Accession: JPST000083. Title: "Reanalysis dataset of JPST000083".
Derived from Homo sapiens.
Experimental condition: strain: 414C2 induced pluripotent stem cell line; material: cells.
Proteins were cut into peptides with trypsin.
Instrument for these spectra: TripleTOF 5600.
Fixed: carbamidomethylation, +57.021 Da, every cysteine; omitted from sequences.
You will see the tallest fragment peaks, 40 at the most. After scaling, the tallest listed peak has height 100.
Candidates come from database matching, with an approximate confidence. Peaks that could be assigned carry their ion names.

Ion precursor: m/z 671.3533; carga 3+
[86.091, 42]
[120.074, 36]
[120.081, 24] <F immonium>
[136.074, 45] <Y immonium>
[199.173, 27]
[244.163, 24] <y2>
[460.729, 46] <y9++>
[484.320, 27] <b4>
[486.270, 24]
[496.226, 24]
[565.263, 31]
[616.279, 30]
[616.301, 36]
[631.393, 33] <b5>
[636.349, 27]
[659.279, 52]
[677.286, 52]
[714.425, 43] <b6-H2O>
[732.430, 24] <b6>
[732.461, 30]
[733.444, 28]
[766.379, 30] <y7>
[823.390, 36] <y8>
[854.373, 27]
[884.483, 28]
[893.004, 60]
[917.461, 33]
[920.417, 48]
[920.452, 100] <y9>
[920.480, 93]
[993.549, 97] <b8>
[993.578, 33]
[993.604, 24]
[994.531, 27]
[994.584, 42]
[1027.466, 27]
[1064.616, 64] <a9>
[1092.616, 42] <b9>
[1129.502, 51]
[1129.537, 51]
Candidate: RTLLFTFNVPGSGNTYPK
Confidence in the match: probable, 90%
Modified residues: none | Calculated monoisotopic mass: 2011.0527 Da | Mass error: -7.3 ppm | Bonds covered: 8 of 17 | Protein match: PAT complex subunit CCDC47 (CCDC47, Q96A33) | Location: 357-374 | Taxon: Homo sapiens